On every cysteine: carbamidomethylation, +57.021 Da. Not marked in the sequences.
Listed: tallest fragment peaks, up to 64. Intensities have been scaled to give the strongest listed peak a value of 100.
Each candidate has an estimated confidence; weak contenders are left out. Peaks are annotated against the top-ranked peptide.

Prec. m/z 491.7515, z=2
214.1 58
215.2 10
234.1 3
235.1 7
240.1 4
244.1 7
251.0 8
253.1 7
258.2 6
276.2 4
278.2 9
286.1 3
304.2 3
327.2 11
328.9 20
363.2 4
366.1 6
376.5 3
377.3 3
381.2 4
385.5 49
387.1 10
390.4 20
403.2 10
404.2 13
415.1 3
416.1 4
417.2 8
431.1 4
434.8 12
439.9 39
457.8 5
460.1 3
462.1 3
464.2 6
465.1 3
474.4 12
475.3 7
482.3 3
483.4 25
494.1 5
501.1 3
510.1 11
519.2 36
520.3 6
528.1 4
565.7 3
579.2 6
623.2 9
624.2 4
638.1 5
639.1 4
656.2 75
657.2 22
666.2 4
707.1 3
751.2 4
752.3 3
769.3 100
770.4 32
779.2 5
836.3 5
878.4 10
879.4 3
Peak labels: 276.2 = y2 +EK, 404.2 = y3 +Q, 519.2 = y4 +D, 656.2 = y5 +H, 328.9 = y5²⁺, 769.3 = y6 +I, 385.5 = y6²⁺, 434.8 = y7²⁺ +V, 214.1 = b2 +NV, 327.2 = b3 +I, 464.2 = b4 +H, 579.2 = b5 +D, 836.3 = b7 +QE, 258.2 = y2-H2O, 387.1 = y3-NH3, 501.1 = y4-H2O, 520.3 = y4 M+1, 657.2 = y5 M+1, 770.4 = y6 M+1
Top candidate: NVIHDQEK (firm, 99%)
Modified residues: none
Chemical formula: C41H67N13O15
Precursor mass error: +0.5 ppm
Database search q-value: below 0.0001
Measured neutral mass: 981.488 Da
Order taken from the database: none

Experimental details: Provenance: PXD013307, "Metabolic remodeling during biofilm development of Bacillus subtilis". The sample analysed here came from Bacillus subtilis subsp. subtilis NCIB 3610 = ATCC 6051 = DSM 10. Experimental condition: strain: NCIB 3610; material: pellicle biofilm cells; time: 32 h. Digestion enzyme: trypsin. The technique used to fragment the peptides was HCD. The fragment scans are low resolution (about ±0.5 m/z).